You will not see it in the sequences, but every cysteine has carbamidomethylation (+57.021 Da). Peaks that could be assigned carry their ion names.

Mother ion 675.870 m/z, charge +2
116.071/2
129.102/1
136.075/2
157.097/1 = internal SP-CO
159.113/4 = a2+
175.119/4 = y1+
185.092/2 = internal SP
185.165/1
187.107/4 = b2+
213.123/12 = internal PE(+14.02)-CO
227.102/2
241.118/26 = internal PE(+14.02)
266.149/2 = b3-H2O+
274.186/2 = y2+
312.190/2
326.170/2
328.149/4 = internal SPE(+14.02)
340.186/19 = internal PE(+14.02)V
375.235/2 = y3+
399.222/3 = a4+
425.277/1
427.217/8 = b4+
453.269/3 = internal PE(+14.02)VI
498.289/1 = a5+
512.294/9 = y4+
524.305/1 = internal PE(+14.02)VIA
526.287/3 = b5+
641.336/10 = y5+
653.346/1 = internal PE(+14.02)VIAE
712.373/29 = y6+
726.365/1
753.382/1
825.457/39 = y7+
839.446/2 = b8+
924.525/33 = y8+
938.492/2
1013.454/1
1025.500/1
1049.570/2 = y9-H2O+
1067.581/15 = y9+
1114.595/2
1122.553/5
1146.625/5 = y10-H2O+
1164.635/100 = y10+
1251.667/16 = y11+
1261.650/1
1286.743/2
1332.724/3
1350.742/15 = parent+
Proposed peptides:
1. VSPE(+14.02)VIAEHTVR (very likely)
Modifications: methylation on E4
Formula: C59H99N17O19
Theoretical neutral mass: 1349.7303 Da
Explained intensity: 92%
Cleavages seen: 11 of 11
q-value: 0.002
Observed mass: 1349.725 Da
Order not shown by the fragments: none

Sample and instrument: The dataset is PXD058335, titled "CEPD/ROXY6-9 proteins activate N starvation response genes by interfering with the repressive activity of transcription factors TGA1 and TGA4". Taxon: Arabidopsis thaliana. Experimental condition: strain: Col-0; material: root; treatment: biotin 150 µM, 1 h; extract: streptavidin pull-down of biotinylated proteins. Enzymatic digestion was performed using trypsin. Instrument: Q Exactive HF. These are deconvoluted peaks, so an ion of higher charge, the precursor included, can appear at its 1+ m/z.